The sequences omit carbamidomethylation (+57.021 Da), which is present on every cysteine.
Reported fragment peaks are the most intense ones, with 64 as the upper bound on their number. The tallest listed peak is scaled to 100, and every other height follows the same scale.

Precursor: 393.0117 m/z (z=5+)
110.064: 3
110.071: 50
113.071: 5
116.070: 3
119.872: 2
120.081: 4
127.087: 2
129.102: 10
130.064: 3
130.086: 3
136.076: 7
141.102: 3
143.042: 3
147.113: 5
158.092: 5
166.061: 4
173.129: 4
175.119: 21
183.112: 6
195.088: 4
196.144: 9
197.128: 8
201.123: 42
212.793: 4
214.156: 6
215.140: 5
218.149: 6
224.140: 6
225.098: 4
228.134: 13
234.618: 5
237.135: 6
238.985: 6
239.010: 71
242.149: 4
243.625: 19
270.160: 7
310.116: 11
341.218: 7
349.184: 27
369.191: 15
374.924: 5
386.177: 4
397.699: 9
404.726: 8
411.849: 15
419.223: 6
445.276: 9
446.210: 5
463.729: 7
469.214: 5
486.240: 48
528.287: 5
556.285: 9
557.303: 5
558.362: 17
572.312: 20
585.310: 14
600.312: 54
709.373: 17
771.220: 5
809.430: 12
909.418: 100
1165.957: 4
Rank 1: NRDTLHGDIIQLVHSSR, high, 99%
Chemical formula: C82H137N29O27 | Mass error: -0.9 ppm | Explained intensity: 59% | Bonds covered: 9 of 16 | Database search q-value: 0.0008
Peak labels:
H immonium	110.071
y1-NH3	158.092
y1	175.119
internal HG	195.088
internal TL-H2O	197.128
internal IQ-CO	214.156
internal TL	215.140
internal HS	225.098
y4-H2O^2+	234.618
internal VH	237.135
internal IQ	242.149
y4^2+	243.625
internal HGD	310.116
internal QLV	341.218
y3	349.184
b6^2+	369.191
b3	386.177
b7^2+	397.699
y7-H2O^2+	404.726
b8-H2O^2+	446.210
b4-H2O	469.214
y4	486.240
a5	572.312
y5	585.310
b5	600.312
y7-NH3	809.430
b8	909.418

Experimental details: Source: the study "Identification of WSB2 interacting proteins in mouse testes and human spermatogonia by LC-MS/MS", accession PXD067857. Organisms in this study: Homo sapiens and Mus musculus. Recorded for this sample: material: testis lysate; treatment: anti-WSB2 pull-down. Digest: trypsin. Spectrometer: Orbitrap Fusion Lumos. The software merged each recognised isotope cluster into one peak at charge 1.